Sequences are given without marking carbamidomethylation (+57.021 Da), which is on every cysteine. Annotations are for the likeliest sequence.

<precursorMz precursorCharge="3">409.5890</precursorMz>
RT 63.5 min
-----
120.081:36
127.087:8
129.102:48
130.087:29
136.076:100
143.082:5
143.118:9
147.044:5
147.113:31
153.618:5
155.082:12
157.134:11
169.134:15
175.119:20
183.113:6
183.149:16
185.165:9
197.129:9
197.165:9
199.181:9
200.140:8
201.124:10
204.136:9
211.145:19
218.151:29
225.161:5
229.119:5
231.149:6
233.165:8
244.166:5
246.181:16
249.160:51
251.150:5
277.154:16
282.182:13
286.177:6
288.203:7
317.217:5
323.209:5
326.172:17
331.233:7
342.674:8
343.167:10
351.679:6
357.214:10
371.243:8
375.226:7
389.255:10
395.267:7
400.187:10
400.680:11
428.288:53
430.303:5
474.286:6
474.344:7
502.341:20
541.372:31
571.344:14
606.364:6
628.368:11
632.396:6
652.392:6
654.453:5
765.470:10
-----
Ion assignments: {"y1-18": 129.102, "Imm-F": 120.081, "y1": 147.113, "y1-17": 130.087, "b4": 502.341, "int. PVE": 326.172, "y2": 246.181, "y5": 571.344, "y6": 628.368, "y3-18": 357.214, "b3": 389.255, "b3-18": 371.243, "a4": 474.344, "y3": 375.226, "y5^2+": 286.177, "b2-17": 225.161}
Putative IDs:
* KLFIPGPVEVK (99%)

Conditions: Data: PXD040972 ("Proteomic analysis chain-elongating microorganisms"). Digestion protease: trypsin. The peptide ions were fragmented by HCD; the mass spectrometer was Q Exactive.